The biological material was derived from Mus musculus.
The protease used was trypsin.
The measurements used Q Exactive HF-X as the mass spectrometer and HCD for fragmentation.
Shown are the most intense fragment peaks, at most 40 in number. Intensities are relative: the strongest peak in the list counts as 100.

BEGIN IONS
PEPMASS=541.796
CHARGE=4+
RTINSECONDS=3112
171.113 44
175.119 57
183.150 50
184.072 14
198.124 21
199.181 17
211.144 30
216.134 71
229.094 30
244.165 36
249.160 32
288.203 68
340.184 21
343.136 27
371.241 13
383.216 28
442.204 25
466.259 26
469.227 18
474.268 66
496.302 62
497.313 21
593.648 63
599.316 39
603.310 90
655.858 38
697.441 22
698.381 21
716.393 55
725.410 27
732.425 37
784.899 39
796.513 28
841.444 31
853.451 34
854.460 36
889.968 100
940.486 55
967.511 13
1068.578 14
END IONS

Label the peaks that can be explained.
171.113 → b2
175.119 → y1
183.150 → int PL-CO
198.124 → int SK-H2O
211.144 → int PL
216.134 → int SK
288.203 → y2
340.184 → int PLE
469.227 → int PLEE
474.268 → y4
593.648 → y15³⁺
599.316 → y10²⁺
603.310 → y5
655.858 → y11²⁺
698.381 → y6-H2O
716.393 → y6
784.899 → y13²⁺
841.444 → y14²⁺
853.451 → y7
854.460 → b8
889.968 → y15²⁺
940.486 → y8
1068.578 → y9

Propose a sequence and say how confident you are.
GLSKPLEELEKSHLEGELR (0.99)